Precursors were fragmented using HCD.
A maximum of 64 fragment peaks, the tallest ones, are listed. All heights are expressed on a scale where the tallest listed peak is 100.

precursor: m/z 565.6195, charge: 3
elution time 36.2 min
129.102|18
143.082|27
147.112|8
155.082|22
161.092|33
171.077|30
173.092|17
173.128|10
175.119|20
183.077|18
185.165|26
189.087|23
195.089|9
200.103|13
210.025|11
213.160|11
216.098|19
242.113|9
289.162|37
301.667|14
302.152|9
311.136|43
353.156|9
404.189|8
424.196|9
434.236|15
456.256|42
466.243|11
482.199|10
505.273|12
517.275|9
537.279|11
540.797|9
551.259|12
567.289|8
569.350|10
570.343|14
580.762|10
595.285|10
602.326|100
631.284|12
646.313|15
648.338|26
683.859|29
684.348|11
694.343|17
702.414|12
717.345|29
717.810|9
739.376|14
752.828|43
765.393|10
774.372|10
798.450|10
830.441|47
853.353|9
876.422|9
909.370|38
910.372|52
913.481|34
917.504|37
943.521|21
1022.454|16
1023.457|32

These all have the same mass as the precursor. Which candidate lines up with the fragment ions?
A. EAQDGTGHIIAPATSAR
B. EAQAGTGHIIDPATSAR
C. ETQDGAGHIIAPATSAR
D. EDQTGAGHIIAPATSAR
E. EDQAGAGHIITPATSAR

(B)
Counting the matched b and y ions gives 6 for A, 10 for B, 5 for C, 5 for D and 5 for E.

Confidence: 0.99
Fragment ions: 602.326 (y_6+), 830.441 (y_8+), 311.136 (b_3-H2O+), 683.859 (y_14++), 648.338 (y_13++), 943.521 (y_9+), 175.119 (y_1+), 216.098 (int GTG), 183.077 (b_2-H2O+), 173.092 (a_2+), 434.236 (y_4+), 301.667 (y_6++), 739.376 (y_15-NH3++), 505.273 (y_5+), 540.797 (y_10++), 353.156 (int GTGH)